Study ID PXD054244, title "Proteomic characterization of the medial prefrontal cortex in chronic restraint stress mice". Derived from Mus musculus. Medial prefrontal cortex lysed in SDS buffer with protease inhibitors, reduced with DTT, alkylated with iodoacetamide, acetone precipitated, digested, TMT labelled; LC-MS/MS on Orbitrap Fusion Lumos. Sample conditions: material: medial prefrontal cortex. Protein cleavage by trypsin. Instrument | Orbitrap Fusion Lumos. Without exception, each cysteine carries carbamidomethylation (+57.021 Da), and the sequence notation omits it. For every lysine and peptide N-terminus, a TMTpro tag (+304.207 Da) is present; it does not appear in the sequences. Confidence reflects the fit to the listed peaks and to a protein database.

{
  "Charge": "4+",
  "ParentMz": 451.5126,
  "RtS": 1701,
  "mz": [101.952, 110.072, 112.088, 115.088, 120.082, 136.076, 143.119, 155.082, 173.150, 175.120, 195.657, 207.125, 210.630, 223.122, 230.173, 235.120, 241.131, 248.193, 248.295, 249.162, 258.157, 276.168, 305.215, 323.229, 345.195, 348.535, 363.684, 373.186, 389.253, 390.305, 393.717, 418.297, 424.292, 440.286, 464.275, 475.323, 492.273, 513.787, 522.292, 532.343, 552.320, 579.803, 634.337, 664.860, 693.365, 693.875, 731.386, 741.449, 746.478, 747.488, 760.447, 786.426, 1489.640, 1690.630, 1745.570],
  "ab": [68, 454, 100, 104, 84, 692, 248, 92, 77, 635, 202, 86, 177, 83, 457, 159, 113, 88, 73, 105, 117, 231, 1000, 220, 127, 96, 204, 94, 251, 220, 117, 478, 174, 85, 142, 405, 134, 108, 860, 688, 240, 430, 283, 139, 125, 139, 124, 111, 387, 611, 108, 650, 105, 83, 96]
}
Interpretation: LGGLDTRPHYITR
How sure: firm, 99%
Modifications: only the fixed ones
Formula: C74[13C]7H132N22[15N]2O22
Precursor mass error: +4.9 ppm
Bond coverage: 11 of 12
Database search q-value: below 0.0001
From protein: Vacuolar protein sorting-associated protein 52 homolog (Vps52, Q8C754)
Residues whose order the peaks leave open: T6-R7
Fragment annotation: cleaved tag 305.22, y(8)(2+) 522.29, Imm-Y 136.08, b(3) 532.34, y(6) 786.43, y(1) 175.12, b(1) 418.30, Imm-H 110.07, y(9)(2+) 579.80, b(2) 475.32, y(3) 389.25, y(4) 552.32, y(2) 276.17, a(1) 390.31, int PH 235.12, y(11)(2+) 664.86, int TRPH 492.27, y(5)(2+) 345.20, y(12)(2+) 693.37, y(2)-18 258.16, y(6)(2+) 393.72, b(5) 760.45, y(8)-17(2+) 513.79, Imm-R-17 112.09, y(8)(3+) 348.54, int DTR 373.19, int PH-28 207.13